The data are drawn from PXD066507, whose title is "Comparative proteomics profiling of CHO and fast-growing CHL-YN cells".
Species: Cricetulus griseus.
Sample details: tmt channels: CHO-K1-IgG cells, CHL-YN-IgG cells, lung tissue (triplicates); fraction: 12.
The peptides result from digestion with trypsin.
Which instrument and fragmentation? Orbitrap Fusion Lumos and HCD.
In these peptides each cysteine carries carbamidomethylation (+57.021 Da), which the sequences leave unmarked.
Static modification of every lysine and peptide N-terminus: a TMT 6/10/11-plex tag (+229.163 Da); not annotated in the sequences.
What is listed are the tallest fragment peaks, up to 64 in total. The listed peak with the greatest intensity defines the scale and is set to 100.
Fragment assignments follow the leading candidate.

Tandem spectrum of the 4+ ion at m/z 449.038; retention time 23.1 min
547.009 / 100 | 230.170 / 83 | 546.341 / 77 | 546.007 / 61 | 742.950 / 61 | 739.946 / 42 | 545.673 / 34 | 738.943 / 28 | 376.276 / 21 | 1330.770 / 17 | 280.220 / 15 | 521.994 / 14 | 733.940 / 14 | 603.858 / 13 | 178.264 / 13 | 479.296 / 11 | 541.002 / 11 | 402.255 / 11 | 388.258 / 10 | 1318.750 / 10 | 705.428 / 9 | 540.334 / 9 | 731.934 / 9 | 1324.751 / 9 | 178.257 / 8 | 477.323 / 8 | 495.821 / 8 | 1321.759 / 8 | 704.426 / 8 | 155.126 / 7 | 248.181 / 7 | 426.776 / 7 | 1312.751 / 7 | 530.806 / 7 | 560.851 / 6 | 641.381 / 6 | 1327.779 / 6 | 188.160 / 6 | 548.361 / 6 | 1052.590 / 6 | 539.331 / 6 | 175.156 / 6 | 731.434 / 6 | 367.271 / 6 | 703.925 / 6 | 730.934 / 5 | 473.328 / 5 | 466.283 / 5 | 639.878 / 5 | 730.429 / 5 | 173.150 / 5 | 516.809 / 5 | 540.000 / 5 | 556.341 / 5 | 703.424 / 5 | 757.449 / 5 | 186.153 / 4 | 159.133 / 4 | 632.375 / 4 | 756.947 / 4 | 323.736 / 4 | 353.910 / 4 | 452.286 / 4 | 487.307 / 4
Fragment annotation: y_1 = 376.276 | y_2^2 = 367.271 | y_4^2 = 495.821 | y_6^2 = 603.858 | b_3^2 = 402.255 | b_4^2 = 466.283 | b_5^2 = 530.806 | y_4-NH3^2 = 487.307 | intact tag = 230.170
Best candidate: KSEQEKK [fairly confident, 90%]
Chemical formula: C68[13C]16H145N15[15N]4O22
Theoretical neutral mass: 1792.1230 Da
Observed mass: 1792.123 Da